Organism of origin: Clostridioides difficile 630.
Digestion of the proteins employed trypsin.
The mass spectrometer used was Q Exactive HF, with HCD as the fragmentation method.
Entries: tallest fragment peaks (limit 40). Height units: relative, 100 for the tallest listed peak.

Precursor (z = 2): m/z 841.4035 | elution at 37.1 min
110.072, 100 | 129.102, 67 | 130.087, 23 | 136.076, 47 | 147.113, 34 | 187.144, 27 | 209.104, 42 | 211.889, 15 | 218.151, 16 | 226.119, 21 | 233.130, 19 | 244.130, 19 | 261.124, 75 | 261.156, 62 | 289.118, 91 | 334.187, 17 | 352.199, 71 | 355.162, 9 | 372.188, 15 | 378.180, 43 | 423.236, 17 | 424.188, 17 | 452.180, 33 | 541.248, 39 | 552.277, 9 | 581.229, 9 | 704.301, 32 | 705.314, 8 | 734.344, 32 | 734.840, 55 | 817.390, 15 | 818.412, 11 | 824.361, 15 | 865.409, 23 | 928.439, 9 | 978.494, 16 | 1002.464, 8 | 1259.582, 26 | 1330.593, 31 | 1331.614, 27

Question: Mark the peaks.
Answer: 147.11 = y1, 218.15 = y2, 378.18 = y3, 541.25 = y4, 704.30 = y5, 817.39 = y6, 1002.46 = y8, 1259.58 = y10, 1330.59 = y11, 734.34 = y12^2+, 352.20 = b3, 423.24 = b4, 552.28 = b5, 865.41 = b8, 978.49 = b9, 129.10 = y1-18, 130.09 = y1-17, 334.19 = b3-18, 187.14 = a2, 209.10 = internal HA, 110.07 = imm H, 136.08 = imm Y, 734.84 = y12^2+ isotope

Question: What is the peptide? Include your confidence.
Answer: TIHAEQNALYYC[Carbamidomethyl]AK
Match confidence: confident

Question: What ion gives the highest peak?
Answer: The identity of the m/z 110.072 peak is imm H: the immonium ion of histidine.

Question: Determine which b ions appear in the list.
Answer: b3, b4, b5, b8 and b9.

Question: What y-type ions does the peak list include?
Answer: y1, y2, y3, y4, y5, y6, y8, y10, y11 and y12.